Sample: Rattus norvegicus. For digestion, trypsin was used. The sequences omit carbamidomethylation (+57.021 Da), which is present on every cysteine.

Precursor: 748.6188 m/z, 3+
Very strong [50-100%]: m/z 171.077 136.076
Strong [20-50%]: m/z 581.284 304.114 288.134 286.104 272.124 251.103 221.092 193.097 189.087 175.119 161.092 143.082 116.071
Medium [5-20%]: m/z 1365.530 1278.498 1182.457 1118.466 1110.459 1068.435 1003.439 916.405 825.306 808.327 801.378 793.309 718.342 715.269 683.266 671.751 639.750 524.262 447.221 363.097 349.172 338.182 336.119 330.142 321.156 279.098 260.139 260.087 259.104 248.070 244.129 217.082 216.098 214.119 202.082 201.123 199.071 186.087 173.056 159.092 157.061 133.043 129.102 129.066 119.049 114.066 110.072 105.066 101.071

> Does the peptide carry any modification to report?
Yes, specifically oxidation on M14.

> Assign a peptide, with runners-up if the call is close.
STDYGAGYSCDSDM(ox)HGWYR
Match confidence: 0.99

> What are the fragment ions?
101.071  GA-CO internal
110.072  H immonium
129.066  GA internal
133.043  C(cam) immonium
136.076  Y immonium
159.092  W immonium
161.092  a2
171.077  b2-H2O
175.119  y1
186.087  GAG internal
189.087  b2
193.097  YG-CO internal
199.071  TD-H2O internal
217.082  TD internal
221.092  YG internal
248.070  SC internal
251.103  YS internal
279.098  DY internal
286.104  b3-H2O
304.114  b3
321.156  y2-NH3
336.119  DYG internal
338.182  y2
363.097  SCD internal
524.262  y3
581.284  y4
639.750  y10-CH4SO++
671.751  y10++
683.266  y11-CH4SO++
715.269  y11++
718.342  y5
793.309  y13-CH4SO++
801.378  y6-CH4SO
825.306  y13++
916.405  y7-CH4SO
1003.439  y8-CH4SO
1118.466  y9-CH4SO
1182.457  y9
1278.498  y10-CH4SO
1365.530  y11-CH4SO

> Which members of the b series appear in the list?
b2 and b3.

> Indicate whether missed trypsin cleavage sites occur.
No, none.